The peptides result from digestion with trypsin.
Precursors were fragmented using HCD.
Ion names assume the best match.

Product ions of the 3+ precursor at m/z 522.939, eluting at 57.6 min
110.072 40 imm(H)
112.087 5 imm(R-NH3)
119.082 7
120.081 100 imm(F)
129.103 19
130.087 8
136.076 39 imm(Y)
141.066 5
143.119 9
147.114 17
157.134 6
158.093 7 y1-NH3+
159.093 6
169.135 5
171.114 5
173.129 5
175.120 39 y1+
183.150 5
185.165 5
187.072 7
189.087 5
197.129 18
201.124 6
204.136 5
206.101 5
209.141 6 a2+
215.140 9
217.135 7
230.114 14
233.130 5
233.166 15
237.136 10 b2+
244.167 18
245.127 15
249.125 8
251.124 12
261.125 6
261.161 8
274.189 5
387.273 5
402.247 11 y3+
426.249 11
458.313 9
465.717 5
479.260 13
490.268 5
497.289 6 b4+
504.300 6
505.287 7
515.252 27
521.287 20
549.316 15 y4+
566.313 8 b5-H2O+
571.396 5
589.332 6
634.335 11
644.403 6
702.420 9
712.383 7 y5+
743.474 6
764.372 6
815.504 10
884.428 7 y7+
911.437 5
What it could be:
* HVFLSVGDYFLNR	almost certain
Modified residues: none
Molecular formula: C74H107N19O19
Share of listed intensity explained: 40%
Backbone bonds with an ion: 7 of 12
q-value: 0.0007
Precursor neutral mass: 1565.795 Da